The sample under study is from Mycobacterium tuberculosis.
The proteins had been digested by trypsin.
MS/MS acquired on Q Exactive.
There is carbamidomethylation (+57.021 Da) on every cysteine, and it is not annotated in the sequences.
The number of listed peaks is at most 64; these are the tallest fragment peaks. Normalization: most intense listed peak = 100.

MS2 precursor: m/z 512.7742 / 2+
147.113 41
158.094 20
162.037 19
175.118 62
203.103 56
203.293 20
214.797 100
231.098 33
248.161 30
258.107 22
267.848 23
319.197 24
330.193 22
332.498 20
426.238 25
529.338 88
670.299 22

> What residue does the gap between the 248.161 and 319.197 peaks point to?
Between the peaks lies a gap of 71.036, matching alanine (A), for which the residue mass is 71.037.

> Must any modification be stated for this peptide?
The answer is no.

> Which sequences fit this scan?
- TEQHPLATK: confident, 99%

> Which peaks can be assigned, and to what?
* 147.113 = y1
* 203.103 = a2
* 231.098 = b2
* 248.161 = y2
* 258.107 = int EQ
* 319.197 = y3
* 529.338 = y5

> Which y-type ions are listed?
y1, y2, y3 and y5.

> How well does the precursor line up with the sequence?
The deviation from the calculated m/z of 512.7747 is -1.0 ppm.

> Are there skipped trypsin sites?
Missed sites: 0.

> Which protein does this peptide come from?
Inosine-5'-monophosphate dehydrogenase (guaB, P9WKI7), residues 239 to 247.